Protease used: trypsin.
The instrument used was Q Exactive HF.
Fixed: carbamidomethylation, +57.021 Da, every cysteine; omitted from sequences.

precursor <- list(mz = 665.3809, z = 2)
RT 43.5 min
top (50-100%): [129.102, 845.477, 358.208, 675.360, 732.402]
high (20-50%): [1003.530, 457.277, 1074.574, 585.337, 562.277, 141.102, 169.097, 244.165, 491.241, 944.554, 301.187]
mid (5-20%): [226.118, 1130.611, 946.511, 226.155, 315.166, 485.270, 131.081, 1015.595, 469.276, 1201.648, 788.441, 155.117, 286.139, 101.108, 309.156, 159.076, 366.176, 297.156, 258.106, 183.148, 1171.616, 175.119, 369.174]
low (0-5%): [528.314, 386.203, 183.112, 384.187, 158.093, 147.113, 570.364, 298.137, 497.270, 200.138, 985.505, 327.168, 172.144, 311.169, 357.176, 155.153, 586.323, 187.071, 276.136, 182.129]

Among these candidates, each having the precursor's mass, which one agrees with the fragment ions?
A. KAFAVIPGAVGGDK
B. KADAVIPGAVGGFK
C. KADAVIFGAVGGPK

The peptide is KADAVIFGAVGGPK (C). The number of matched b and y ions is 4 for A, 11 for B and 17 for C.

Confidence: high
Explained peaks:
* 101.11 = a_1
* 129.10 = y_1-H2O
* 147.11 = y_1
* 159.08 = internal AD-CO
* 172.14 = a_2
* 182.13 = b_2-H2O
* 183.11 = b_2-NH3
* 187.07 = internal AD
* 200.14 = b_2
* 226.16 = y_2-H2O
* 244.17 = y_2
* 258.11 = internal ADA
* 276.14 = internal FGA
* 286.14 = internal DAV
* 297.16 = b_3-H2O
* 298.14 = b_3-NH3
* 301.19 = y_3
* 311.17 = internal VGGP
* 315.17 = b_3
* 357.18 = internal ADAV
* 358.21 = y_4
* 369.17 = b_4-NH3
* 386.20 = b_4
* 457.28 = y_5
* 485.27 = b_5
* 528.31 = y_6
* 585.34 = y_7
* 732.40 = y_8
* 845.48 = y_9
* 944.55 = y_10
* 1015.60 = y_11
* 1130.61 = y_12
* 1201.65 = y_13